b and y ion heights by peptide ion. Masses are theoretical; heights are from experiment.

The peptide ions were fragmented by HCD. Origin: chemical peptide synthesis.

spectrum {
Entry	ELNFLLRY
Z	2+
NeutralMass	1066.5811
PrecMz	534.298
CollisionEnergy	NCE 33
- 182.08, 50 y1
- 243.13, 130 b2
- 338.18, 340 y2
- 356.21, 20 y5 2+
- 357.18, 80 b3
- 451.27, 779 y3
- 504.25, 20 b4
- 564.35, 879 y4
- 711.42, 609 y5
- 825.46, 999 y6
- 886.51, 20 b7
- 938.55, 30 y7
}

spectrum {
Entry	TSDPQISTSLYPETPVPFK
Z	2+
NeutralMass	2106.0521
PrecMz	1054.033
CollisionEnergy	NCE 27
- 147.11, 30 y1
- 294.18, 20 y2
- 304.11, 40 b3
- 391.23, 460 y3
- 401.17, 30 b4
- 529.23, 260 b5
- 587.36, 230 y5
- 642.31, 509 b6
- 688.40, 100 y6
- 729.34, 140 b7
- 817.45, 20 y7
- 830.39, 70 b8
- 902.48, 370 y16 2+
- 914.50, 999 y8
- 917.42, 60 b9
- 1030.51, 90 b10
- 1077.56, 460 y9
- 1190.65, 160 y10
- 1193.57, 160 b11
- 1277.68, 260 y11
- 1378.73, 240 y12
- 1465.76, 709 y13
- 1578.84, 140 y14
- 1716.83, 20 b16
}

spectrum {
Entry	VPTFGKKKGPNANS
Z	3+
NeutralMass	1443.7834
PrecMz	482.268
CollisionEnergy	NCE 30
- 106.05, 120 y1
- 197.13, 60 b2
- 220.09, 40 y2
- 298.18, 20 b3
- 500.78, 30 y10 2+
- 559.25, 20 y6
- 574.31, 100 y11 2+
- 613.36, 40 b12 2+
- 624.84, 340 y12 2+
- 670.38, 100 b13 2+
- 673.36, 999 y13 2+
- 687.34, 30 y7
- 815.44, 30 y8
- 1000.55, 30 y10
- 1147.62, 10 y11
}

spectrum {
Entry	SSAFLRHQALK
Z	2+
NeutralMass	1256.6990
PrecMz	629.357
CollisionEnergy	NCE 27
- 147.11, 180 y1
- 175.07, 30 b2
- 246.11, 50 b3
- 260.20, 190 y2
- 331.23, 150 y3
- 393.18, 40 b4
- 433.27, 30 y7 2+
- 459.29, 80 y4
- 464.24, 230 b8 2+
- 499.76, 999 b9 2+
- 506.26, 20 b5
- 506.81, 100 y8 2+
- 556.30, 809 b10 2+
- 585.84, 50 y10 2+
- 596.35, 90 y5
- 662.36, 110 b6
- 752.45, 70 y6
- 799.42, 120 b7
- 865.54, 70 y7
- 927.48, 150 b8
- 998.52, 180 b9
- 1012.61, 40 y8
- 1083.64, 40 y9
- 1111.60, 190 b10
}

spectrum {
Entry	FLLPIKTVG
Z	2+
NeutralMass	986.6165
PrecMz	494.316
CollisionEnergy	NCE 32
- 175.11, 20 y2
- 261.16, 999 b2
- 276.16, 20 y3
- 307.70, 340 y6 2+
- 364.24, 60 y7 2+
- 374.24, 40 b3
- 404.25, 310 y4
- 517.33, 90 y5
- 614.39, 699 y6
- 727.47, 270 y7
- 813.52, 30 b7
}